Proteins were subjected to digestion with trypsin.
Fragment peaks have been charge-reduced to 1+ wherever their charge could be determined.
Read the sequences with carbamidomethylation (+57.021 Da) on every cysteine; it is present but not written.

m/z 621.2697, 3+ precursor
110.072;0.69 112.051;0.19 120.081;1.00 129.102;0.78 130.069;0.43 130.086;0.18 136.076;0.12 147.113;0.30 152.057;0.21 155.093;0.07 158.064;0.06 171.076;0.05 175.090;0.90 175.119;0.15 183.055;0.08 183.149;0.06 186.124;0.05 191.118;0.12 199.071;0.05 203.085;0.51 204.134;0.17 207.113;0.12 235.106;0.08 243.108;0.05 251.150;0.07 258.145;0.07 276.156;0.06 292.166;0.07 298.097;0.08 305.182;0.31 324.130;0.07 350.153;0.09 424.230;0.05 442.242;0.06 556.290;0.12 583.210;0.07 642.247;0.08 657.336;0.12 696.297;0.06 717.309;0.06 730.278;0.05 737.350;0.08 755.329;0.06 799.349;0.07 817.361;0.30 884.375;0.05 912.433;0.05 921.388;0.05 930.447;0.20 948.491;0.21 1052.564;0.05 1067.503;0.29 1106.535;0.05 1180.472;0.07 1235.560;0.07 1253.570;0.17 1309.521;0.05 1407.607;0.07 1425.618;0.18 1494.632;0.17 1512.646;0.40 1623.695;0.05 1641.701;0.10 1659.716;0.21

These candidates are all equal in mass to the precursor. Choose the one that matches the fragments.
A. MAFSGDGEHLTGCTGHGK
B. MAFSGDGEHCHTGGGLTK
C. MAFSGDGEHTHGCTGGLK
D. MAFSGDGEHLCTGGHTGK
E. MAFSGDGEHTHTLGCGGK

Candidate D. The b and y ion matches total 11 for A, 9 for B, 9 for C, 15 for D and 10 for E.

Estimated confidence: 99%
Peak annotations: y(1) (147.113), y(2) (204.134), y(3) (305.182), y(4) (442.242), y(6) (556.290), y(7) (657.336), y(8) (817.361), y(9) (930.447), y(10) (1067.503), y(12) (1253.570), y(14) (1425.618), y(15) (1512.646), y(16) (1659.716), b(2) (203.085), b(3) (350.153), y(1)-H2O (129.102), y(1)-NH3 (130.086), y(2)-H2O (186.124), y(4)-H2O (424.230), y(8)-H2O (799.349), y(9)-H2O (912.433), y(12)-H2O (1235.560), y(14)-H2O (1407.607), y(15)-H2O (1494.632), y(16)-H2O (1641.701), a(2) (175.090), int FS-CO (207.113), int FS (235.106), int HL (251.150), int GEH (324.130), imm(H) (110.072), imm(F) (120.081)